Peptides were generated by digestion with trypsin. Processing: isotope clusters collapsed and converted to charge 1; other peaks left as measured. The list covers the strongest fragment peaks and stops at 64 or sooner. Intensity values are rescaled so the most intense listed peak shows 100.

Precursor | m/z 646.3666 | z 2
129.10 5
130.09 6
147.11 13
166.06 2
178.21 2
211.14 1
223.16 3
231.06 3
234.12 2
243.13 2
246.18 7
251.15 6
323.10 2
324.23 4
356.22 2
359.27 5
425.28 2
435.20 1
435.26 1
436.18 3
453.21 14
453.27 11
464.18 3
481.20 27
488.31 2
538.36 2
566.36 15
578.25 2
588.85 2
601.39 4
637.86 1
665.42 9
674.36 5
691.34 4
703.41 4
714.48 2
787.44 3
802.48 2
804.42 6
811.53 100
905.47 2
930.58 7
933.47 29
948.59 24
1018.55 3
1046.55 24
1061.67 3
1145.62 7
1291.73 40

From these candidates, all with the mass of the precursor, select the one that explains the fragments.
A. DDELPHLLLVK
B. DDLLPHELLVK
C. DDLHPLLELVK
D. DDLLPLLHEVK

The answer is C, DDLHPLLELVK. Totals of matched b and y ions: 9 for A, 12 for B, 18 for C and 8 for D.

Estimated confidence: 99%
Fragment assignments:
811.53 y_7
1291.73 prec
933.47 b_8
481.20 b_4
948.59 y_8
1046.55 b_9
566.36 PLLEL internal
453.21 a_4
147.11 y_1
453.27 PLLE internal
665.42 PLLELV internal
930.58 y_8-H2O
246.18 y_2
1145.62 b_10
251.15 LH internal
804.42 b_7
130.09 y_1-NH3
129.10 y_1-H2O
359.27 y_3
601.39 y_5
691.34 b_6
324.23 PLL internal
1061.67 y_9
231.06 b_2
1018.55 a_9
223.16 LH-CO internal
714.48 y_6
488.31 y_4
356.22 LLE internal
905.47 a_8
588.85 y_10^2+
243.13 LE internal
578.25 b_5
211.14 PL internal